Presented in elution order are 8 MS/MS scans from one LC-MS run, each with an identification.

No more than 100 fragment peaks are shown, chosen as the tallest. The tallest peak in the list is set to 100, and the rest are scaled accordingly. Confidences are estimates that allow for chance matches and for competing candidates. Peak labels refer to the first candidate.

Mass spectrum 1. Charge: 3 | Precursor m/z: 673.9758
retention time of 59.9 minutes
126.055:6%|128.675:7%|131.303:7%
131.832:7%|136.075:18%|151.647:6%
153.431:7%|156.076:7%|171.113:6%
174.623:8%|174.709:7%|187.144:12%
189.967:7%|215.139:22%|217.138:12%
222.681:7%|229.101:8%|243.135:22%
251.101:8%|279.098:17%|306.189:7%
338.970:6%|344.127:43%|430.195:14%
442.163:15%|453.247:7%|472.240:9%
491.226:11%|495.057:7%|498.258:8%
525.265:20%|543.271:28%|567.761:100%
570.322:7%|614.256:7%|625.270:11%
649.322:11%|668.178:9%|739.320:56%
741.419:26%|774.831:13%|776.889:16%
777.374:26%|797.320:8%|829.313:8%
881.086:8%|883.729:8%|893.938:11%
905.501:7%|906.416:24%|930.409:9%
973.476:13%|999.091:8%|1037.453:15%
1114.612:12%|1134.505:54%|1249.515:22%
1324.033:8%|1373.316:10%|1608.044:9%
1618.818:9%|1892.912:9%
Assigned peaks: y5 = 649.322; y6 +Q = 777.374; y7 +E = 906.416; y8 +M = 1037.453; y9 +P = 1134.505; y9++ = 567.761; y10 +D = 1249.515; y10++ = 625.270; y12++ +PM = 739.320; y13++ +A = 774.831; b2 +IE = 243.135; b5 +SAA = 472.240; b6 +A = 543.271; b6-H2O = 525.265; a2 = 215.139; internal PMD = 344.127
ID: IESAAAPMDPMEQLEMEK, 99%

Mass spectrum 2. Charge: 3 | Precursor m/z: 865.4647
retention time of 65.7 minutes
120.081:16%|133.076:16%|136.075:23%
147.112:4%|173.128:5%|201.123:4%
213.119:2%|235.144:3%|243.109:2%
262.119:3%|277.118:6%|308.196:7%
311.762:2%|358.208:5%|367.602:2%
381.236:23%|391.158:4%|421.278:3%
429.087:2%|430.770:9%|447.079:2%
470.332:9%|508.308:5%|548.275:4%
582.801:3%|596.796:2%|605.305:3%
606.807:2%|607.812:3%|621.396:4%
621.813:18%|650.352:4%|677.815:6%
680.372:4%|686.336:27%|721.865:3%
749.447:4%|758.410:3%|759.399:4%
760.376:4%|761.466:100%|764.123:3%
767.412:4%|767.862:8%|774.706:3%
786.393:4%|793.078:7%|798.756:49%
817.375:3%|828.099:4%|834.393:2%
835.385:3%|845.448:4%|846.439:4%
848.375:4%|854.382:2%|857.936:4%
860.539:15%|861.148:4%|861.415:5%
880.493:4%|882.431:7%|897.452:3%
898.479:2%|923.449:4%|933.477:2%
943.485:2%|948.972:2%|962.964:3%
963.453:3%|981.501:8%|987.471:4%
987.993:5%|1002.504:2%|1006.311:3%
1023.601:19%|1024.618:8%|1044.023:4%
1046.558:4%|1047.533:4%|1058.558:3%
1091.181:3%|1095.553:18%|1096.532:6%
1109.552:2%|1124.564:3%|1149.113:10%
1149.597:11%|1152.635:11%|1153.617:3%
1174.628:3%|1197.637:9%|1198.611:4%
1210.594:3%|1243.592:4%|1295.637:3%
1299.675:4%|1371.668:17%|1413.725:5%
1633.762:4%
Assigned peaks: y1 +K = 147.112; y4 +PIL = 470.332; y7 +PGH = 761.466; y7++ = 381.236; y8 +V = 860.539; y8++ = 430.770; y9 +Y = 1023.601; y10 +E = 1152.635; y11++ +F = 650.352; y12 +N = 1413.725; y15++ +SDV = 857.936; y16++ +M = 923.449; y18++ +LQ = 1044.023; y20++ +PI = 1149.113; y21++ +P = 1197.637; y21+++ = 798.756; b2 +IS = 201.123; b5 +PPI = 508.308; b6 +L = 621.396; b7 +Q = 749.447; b8 +M = 880.493; a2 = 173.128; internal NF = 262.119; internal FE = 277.118; internal PPI = 308.196; internal NFE = 391.158; internal PPIL = 421.278; imm. F = 120.081; imm. Y = 136.075
ID: ISPPILQMSDVNFEYVPGHPILK, 99%

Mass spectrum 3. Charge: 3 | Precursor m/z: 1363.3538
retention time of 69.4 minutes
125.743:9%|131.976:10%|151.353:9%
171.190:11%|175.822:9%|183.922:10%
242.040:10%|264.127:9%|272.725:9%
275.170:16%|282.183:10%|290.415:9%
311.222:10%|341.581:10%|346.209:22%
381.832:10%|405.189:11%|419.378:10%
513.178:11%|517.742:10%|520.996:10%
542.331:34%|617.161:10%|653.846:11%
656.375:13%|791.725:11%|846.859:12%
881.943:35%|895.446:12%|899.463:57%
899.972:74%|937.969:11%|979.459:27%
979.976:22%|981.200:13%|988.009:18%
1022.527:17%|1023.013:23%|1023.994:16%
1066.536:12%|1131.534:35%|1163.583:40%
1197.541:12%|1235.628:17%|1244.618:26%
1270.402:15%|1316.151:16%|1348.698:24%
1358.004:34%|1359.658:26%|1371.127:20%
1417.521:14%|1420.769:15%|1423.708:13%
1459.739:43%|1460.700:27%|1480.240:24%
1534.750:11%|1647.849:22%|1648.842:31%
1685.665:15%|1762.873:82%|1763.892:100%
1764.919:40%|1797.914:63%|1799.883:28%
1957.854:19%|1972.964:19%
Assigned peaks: y2 +QK = 275.170; y3 +A = 346.209; y5 +PV = 542.331; y6 +N = 656.375; y10 = 1131.534; y11 +L = 1244.618; y13 +TN = 1459.739; y16 +PQL = 1797.914; y16++ = 899.463; y17++ +C[Carbamidomethyl] = 979.459; y18++ +S = 1023.013; y21++ +PLA = 1163.583; b11 = 1235.628; b12 +I = 1348.698; b14 +AD = 1534.750; b15 +L = 1647.849; b16 +D = 1762.873; b16++ = 881.943; b19++ +PLA = 1022.527; y16++ M+1 = 899.972; b15 M+1 = 1648.842
ID: TLSLAQNHLQEIADLDPLASC[Carbamidomethyl]PQLTNLSC[Carbamidomethyl]IDNPVAQK, 90%

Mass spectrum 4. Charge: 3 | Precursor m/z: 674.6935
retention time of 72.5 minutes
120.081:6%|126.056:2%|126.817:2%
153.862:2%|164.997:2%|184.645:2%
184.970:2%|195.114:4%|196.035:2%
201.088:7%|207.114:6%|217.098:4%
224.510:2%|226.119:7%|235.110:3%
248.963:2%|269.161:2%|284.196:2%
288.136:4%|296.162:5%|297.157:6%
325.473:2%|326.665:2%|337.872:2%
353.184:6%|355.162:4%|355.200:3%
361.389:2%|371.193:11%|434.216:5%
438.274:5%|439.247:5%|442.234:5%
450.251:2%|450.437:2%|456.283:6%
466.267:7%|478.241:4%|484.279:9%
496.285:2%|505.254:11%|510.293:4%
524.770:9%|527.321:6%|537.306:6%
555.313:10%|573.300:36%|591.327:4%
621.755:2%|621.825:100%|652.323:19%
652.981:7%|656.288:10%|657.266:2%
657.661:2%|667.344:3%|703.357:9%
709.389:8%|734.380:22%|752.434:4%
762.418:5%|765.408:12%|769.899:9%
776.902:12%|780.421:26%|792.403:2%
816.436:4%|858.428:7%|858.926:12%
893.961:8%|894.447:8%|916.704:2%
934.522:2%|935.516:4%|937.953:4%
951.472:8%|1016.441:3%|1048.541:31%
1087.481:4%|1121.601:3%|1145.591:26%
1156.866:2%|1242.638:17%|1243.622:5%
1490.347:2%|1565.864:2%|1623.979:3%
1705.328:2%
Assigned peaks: y3 +MQR = 434.216; y4 +A = 505.254; y5 +F = 652.323; y5++ = 326.665; y6 +L = 765.408; y8 +PW = 1048.541; y8++ = 524.770; y9 +P = 1145.591; y9++ = 573.300; y10 +P = 1242.638; y10++ = 621.825; y13++ +PGA = 734.380; y14++ +A = 769.899; b2 +EA = 201.088; b4 +LG = 371.193; b5 +I = 484.279; b6 +A = 555.313; b8 +PG = 709.389; b9 +A = 780.421; b3-H2O = 296.162; b4-H2O = 353.184; b5-H2O = 466.267; b6-H2O = 537.306; b9-H2O = 762.418; a5 = 456.283; a6 = 527.321; a9 = 752.434; internal PP = 195.114; internal APG = 226.119; internal LGI = 284.196; internal APGA = 297.157; internal PPPW = 478.241; internal PPPWL = 591.327; imm. F = 120.081
ID: EALGIAPGAPPPWLFAMQR, 99%

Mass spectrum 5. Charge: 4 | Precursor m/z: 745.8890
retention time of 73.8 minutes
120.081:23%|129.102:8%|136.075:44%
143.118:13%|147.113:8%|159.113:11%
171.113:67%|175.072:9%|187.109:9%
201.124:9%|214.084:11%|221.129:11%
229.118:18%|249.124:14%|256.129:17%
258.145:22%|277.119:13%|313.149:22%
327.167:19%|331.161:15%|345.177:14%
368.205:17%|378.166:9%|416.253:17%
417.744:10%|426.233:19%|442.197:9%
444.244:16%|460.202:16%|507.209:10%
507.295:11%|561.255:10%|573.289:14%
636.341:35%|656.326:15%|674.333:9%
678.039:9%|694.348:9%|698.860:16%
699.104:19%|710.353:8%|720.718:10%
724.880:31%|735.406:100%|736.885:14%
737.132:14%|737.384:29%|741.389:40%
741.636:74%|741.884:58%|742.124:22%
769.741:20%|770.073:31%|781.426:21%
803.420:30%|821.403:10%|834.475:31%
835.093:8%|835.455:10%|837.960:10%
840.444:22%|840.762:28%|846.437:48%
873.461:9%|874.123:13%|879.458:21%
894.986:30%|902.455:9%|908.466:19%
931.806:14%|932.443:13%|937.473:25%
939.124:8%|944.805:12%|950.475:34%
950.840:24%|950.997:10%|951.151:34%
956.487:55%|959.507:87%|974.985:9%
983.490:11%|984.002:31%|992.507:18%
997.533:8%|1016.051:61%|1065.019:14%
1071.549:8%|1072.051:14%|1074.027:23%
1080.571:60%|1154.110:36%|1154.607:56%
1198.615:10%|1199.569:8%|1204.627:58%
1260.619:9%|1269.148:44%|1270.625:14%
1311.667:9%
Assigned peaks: y1 +K = 147.113; y4 +MTK = 507.295; y5 +E = 636.341; y6 +V = 735.406; y6++ = 368.205; y7 +V = 834.475; y7++ = 417.744; y8 +Y = 997.533; y10 +SN = 1198.615; y12++ +HL = 724.880; y13++ +L = 781.426; y14++ +L = 837.960; y15++ +N = 894.986; y16++ +E = 959.507; y17++ +I = 1016.051; y18++ +E = 1080.571; y18+++ = 720.718; y19++ +F = 1154.110; y19+++ = 769.741; y20++ +T = 1204.627; y20+++ = 803.420; y21++ +E = 1269.148; y21+++ = 846.437; y22+++ +V = 879.458; y23+++ +S = 908.466; y24+++ +S = 937.473; y25+++ +G = 956.487; b2 +IG = 171.113; b3 +S = 258.145; b4 +S = 345.177; b5 +V = 444.244; b6 +E = 573.289; b7 +T = 674.333; b8 +F = 821.403; b18++ = 992.507; b19++ +Y = 1074.027; y1-H2O = 129.102; y16-NH3++ = 950.997; y18-NH3++ = 1072.051; b4-H2O = 327.167; b5-H2O = 426.233; b7-H2O = 656.326; b9-H2O = 932.443; b18-H2O++ = 983.490; b18-NH3++ = 984.002; b19-H2O++ = 1065.019; a2 = 143.118; a5 = 416.253; p-H2O++++ = 741.389; p-NH3++++ = 741.636; internal SV-CO = 159.113; internal SS = 175.072; internal SV = 187.109; internal LS = 201.124; internal TF-CO = 221.129; internal VE = 229.118; internal TF = 249.124; internal FE = 277.119; internal GSSV = 331.161; internal ETF = 378.166; internal ETFE = 507.209; imm. F = 120.081; imm. Y = 136.075; p-NH3++++ M+1 = 741.884; y19+++ M+1 = 770.073; y19++ M+1 = 1154.607
ID: IGSSVETFEIENLLHLSNYVVEMTKK, 99%

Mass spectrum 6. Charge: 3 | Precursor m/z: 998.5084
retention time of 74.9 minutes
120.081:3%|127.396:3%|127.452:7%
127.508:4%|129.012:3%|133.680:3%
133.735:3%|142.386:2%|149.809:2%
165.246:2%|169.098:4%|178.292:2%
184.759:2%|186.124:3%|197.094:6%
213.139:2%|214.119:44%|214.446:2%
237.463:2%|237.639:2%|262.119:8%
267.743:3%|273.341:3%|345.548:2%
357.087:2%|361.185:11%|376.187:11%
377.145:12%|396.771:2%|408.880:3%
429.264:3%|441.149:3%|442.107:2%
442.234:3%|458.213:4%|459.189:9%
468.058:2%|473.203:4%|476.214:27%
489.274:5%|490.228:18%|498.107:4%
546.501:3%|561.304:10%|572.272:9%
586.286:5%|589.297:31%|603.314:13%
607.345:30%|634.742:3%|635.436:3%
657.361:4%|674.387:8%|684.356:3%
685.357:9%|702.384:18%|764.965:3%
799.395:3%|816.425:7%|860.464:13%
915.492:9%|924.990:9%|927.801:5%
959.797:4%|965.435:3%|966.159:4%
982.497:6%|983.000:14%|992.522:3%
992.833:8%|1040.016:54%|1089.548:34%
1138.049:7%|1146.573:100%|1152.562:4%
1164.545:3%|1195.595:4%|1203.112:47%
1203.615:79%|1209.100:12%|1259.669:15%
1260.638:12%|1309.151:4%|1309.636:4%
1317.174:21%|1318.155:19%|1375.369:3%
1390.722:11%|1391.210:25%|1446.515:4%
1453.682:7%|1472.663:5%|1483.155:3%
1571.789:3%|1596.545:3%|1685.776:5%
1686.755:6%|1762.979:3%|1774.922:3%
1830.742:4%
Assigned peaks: y5 = 607.345; y14++ = 860.464; y15++ +E = 924.990; y16++ +D = 982.497; y17++ +D = 1040.016; y18++ +V = 1089.548; y19++ +N = 1146.573; y20++ +I = 1203.112; y21++ +L = 1259.669; y22++ +D = 1317.174; b2 +VN = 214.119; b3 +F = 361.185; b4 +D = 476.214; b5 +L = 589.297; b6 +I = 702.384; b7 +N = 816.425; b8 +V = 915.492; y19-NH3++ = 1138.049; b2-NH3 = 197.094; b4-NH3 = 459.189; b5-NH3 = 572.272; b6-NH3 = 685.357; b7-NH3 = 799.395; a2 = 186.124; a5 = 561.304; a6 = 674.387; p-NH3+++ = 992.833; internal NF = 262.119; internal FDL = 376.187; internal NFD = 377.145; internal FDLI = 489.274; internal NFDL = 490.228; imm. F = 120.081; y20++ M+1 = 1203.615
ID: VNFDLINVDDEPFELELLRDPYSLK, 90%

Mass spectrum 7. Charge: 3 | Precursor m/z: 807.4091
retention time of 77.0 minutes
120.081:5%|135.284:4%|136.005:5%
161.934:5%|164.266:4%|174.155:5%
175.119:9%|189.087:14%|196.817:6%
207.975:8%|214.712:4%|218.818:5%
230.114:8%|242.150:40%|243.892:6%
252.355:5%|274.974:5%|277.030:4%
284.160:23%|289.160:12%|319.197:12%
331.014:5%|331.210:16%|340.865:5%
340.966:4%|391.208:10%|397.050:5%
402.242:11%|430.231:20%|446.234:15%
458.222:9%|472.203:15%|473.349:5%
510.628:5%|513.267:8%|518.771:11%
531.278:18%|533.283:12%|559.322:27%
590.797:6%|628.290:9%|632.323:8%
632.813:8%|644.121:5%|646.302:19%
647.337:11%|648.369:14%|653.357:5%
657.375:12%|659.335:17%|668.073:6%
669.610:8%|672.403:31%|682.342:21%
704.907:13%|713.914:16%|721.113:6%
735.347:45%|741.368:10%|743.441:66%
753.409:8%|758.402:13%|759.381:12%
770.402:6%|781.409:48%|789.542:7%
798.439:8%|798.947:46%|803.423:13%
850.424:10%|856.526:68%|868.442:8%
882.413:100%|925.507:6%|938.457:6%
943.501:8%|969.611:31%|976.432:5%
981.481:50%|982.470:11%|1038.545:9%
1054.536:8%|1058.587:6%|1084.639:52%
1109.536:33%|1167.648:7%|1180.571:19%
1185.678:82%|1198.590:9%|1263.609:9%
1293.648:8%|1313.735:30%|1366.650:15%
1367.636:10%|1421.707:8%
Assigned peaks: y1 +R = 175.119; y2 +N = 289.160; y3 +L = 402.242; y4 +M = 533.283; y6 +SD = 735.347; y7 +F = 882.413; y8 +V = 981.481; y9 +Q = 1109.536; b2 +LQ = 242.150; b4 +DD = 472.203; b6 +PL = 682.342; b7 +V = 781.409; b8 +S = 868.442; b10 +SV = 1054.536; b12 +GS = 1198.590; b8-H2O = 850.424; b9-NH3 = 938.457; b12-H2O = 1180.571; b13-H2O = 1293.648; b14-H2O = 1421.707; a7 = 753.409; imm. F = 120.081
ID: LQDDPLVSSVGSLQVFSDMLNR, 99%

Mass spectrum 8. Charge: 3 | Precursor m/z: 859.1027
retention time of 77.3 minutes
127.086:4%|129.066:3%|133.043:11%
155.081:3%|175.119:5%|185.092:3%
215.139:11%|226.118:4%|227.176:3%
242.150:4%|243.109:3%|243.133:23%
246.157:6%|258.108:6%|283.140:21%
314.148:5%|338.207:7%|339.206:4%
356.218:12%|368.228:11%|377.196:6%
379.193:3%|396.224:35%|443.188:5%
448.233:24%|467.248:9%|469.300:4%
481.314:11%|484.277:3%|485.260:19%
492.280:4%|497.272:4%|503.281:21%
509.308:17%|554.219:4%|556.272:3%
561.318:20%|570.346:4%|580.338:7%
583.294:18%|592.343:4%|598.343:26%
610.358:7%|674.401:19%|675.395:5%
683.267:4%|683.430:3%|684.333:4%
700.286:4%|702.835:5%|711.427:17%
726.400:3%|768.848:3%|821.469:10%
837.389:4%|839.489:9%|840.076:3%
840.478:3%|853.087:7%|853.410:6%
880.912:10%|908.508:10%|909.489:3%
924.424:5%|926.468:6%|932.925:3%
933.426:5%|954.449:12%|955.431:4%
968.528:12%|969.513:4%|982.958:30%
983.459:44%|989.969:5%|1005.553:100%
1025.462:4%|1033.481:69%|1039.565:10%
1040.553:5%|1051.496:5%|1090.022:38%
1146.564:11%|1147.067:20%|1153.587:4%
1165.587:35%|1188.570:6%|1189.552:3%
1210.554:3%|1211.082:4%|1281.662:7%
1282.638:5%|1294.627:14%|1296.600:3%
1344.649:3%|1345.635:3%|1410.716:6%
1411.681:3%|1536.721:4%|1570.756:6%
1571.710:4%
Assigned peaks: y1 +R = 175.119; y2 +A = 246.157; y3 +M = 377.196; y4 +A = 448.233; y5 +I = 561.318; y6 +L = 674.401; y7 +F = 821.469; y8 +S = 908.508; y9 +P = 1005.553; y9++ = 503.281; y10 +C[Carbamidomethyl] = 1165.587; y10++ = 583.294; y11 +E = 1294.627; y13 +NQ = 1536.721; b2 +EL = 243.133; b3 +I = 356.218; b4 +E = 485.260; b5 +L = 598.343; b6 +L = 711.427; b7 +Q = 839.489; b8 +E = 968.528; b9 +A = 1039.565; b11 +NQ = 1281.662; b12 +E = 1410.716; y12-H2O++ = 702.835; y16-NH3++ = 924.424; b3-H2O = 338.207; b4-H2O = 467.248; b5-H2O = 580.338; a2 = 215.139; a5 = 570.346; a6 = 683.430; internal PS = 185.092; internal LI = 227.176; internal LQ = 242.150; internal NQ = 243.109; internal QE = 258.108; internal ANQ = 314.148; internal QEAN = 443.188; internal LIEL = 469.300; internal ELLQ = 484.277; imm. C(cam) = 133.043
ID: ELIELLQEANQEC[Carbamidomethyl]PSFLIAMAR, 99%
Likely also present: GPQLITGFSAEEGVHYQNETIQR/3 at m/z 858.76, with b2 = 155.081; b3 = 283.140; b4 = 396.224; b5 = 509.308; b6 = 610.358; y9 = 1188.570

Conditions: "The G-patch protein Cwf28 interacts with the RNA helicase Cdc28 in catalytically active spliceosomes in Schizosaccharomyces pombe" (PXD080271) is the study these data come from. Sample organism: Schizosaccharomyces pombe. The study asks which proteins associate with the essential fission yeast G-patch protein Cwf28, to place it within the spliceosome. Native Cwf28-containing complexes were isolated by tandem affinity purification from a TAP-tagged strain and identified by LC-MS/MS. Two biological replicates were each measured in technical duplicate, with no control pulldown. Digestion was done with trypsin. Fragmentation was carried out by HCD, with LTQ Orbitrap Elite as the instrument.